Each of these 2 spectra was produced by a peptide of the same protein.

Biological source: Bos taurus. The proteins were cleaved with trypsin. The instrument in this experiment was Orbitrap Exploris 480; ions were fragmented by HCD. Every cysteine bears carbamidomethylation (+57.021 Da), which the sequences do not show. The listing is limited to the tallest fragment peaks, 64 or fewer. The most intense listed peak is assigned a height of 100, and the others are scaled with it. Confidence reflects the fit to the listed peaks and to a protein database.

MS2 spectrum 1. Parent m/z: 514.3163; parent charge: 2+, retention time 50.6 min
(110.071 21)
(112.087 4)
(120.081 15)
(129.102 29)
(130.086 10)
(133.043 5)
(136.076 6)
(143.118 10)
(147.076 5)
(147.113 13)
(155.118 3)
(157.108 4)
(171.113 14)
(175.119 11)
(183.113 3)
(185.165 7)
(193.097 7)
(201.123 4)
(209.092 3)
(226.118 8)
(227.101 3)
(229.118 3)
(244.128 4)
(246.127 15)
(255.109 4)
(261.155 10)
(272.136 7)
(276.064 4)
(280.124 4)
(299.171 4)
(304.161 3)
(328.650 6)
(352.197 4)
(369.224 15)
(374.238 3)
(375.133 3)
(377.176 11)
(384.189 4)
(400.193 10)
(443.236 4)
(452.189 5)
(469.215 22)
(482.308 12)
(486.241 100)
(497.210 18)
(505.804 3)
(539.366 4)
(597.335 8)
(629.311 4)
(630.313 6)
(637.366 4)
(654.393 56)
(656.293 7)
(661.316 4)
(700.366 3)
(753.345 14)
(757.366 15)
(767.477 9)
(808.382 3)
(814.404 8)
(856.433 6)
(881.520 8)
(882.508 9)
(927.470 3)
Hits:
1) RIIGVDINK 98%
Assigned peaks: {"112.087": "R-NH3 immonium", "129.102": "y1-H2O", "130.086": "y1-NH3", "147.113": "y1", "244.128": "y2-NH3", "261.155": "y2", "374.238": "y3", "505.804": "precursor-NH3++", "539.366": "b5", "637.366": "b6-NH3", "654.393": "b6", "767.477": "b7", "881.520": "b8"}

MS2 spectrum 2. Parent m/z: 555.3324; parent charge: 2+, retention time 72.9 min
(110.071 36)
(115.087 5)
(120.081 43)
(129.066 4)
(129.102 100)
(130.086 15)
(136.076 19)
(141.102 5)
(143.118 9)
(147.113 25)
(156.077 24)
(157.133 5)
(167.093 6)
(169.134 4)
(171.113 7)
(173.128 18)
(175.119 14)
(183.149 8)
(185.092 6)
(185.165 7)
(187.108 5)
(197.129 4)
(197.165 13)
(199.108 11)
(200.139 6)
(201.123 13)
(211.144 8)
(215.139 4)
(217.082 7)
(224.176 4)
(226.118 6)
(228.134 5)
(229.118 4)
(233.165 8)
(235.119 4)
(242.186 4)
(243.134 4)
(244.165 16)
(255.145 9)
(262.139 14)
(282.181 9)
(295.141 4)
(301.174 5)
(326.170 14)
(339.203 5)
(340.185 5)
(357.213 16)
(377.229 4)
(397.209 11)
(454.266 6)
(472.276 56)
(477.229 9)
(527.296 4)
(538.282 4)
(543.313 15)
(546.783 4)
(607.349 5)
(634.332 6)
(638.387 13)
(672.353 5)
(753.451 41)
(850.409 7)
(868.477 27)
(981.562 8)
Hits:
1) KIDPLAPLDK 99%
Assigned peaks: {"129.102": "y1-H2O", "130.086": "y1-NH3", "147.113": "y1", "224.176": "b2-H2O", "242.186": "b2", "262.139": "y2", "282.181": "internal-PLA", "326.170": "internal-IDP", "339.203": "b3-H2O", "340.185": "b3-NH3", "357.213": "b3", "377.229": "y7++", "397.209": "internal-DPLA", "454.266": "b4", "472.276": "y4", "543.313": "y5", "607.349": "internal-PLAPLD", "638.387": "b6", "753.451": "y7", "868.477": "y8", "981.562": "y9"}

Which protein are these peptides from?
Alcohol dehydrogenase class-3 (ADH5, Q3ZC42).

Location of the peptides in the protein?
KIDPLAPLDK (159-168), RIIGVDINK (218-226).

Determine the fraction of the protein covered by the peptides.
Out of 374 residues, 19; that is 5%.